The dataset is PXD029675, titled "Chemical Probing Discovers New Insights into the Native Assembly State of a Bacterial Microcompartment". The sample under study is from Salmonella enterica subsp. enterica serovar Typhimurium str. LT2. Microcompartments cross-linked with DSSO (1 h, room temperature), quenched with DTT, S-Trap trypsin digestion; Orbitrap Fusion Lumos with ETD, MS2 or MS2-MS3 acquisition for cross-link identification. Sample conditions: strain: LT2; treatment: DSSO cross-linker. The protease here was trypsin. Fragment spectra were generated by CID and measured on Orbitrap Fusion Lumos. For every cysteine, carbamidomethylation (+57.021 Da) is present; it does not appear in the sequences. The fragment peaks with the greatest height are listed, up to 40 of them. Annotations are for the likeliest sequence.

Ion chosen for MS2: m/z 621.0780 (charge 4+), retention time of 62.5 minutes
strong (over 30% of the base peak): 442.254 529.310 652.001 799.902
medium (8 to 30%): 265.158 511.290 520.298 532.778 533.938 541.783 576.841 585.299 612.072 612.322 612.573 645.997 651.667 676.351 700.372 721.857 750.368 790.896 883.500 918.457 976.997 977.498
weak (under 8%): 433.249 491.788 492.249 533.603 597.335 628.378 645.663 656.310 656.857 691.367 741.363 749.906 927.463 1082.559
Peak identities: y5^2+ at 265.158; y9-18^2+ at 433.249; y9^2+ at 442.254; y10^2+ at 491.788; y11^2+ at 520.298; y5 at 529.310; y12^2+ at 576.841; b7 at 597.335; y6 at 628.378; y13^2+ at 656.857; y14-18^2+ at 691.367; y14^2+ at 700.372; y15^2+ at 749.906; y9 at 883.500; b12 at 1082.559
Best hit: AAGVQGLQNGSVSCIGVPSAVPSGIR
Match probability: 90%
Other contenders: none found
Chemical formula: C104H177N33O35S
Monoisotopic mass: 2480.2806 Da
Mass error: +0.9 ppm
Precursor neutral mass: 2480.283 Da
Order not fixed by the main ion series: A1-L7, Q8-S11, P18-A20, P22-R26